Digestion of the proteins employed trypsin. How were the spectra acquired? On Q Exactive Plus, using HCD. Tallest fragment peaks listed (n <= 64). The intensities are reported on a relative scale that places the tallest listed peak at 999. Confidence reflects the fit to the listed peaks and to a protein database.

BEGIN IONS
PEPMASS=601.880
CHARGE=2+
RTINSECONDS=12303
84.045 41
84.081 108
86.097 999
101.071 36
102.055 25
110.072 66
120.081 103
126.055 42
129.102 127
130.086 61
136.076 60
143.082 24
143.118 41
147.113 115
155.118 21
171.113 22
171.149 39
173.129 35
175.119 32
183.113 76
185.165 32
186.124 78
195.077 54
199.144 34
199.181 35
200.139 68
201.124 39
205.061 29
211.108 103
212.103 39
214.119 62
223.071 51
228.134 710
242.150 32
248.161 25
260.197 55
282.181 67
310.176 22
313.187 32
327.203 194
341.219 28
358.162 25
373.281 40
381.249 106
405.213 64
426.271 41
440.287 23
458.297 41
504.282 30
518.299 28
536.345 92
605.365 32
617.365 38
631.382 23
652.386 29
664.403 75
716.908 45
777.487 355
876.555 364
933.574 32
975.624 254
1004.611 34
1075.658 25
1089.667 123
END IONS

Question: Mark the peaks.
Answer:
84.045: imm(Q-NH3)
84.081: imm(K-NH3)
86.097: imm(L/I)
101.071: imm(Q)
129.102: y(1)-H2O
130.086: y(1)-NH3
136.076: imm(Y)
147.113: y(1)
171.149: int VV-CO
186.124: int NV-CO
199.144: int VV
200.139: a(2)
211.108: b(2)-NH3
214.119: int NV
228.134: b(2)
242.150: int LQ
260.197: y(2)
310.176: b(3)-NH3
313.187: int NVV
327.203: b(3)
341.219: int VLQ
373.281: y(3)
405.213: int LQY
426.271: b(4)
440.287: int VVLQ
504.282: int VLQY
518.299: int LQYL
536.345: y(4)
664.403: y(5)
777.487: y(6)
876.555: y(7)
975.624: y(8)
1089.667: y(9)

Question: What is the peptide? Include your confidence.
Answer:
1. INVVLQYLLK, probability 0.99

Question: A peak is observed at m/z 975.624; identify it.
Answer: Assignment for m/z 975.624: y(8), i.e. the last 8 residues (VVLQYLLK), charge 1+.

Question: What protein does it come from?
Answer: LD21442p (scaf6, Q59E33), residues 249 to 258.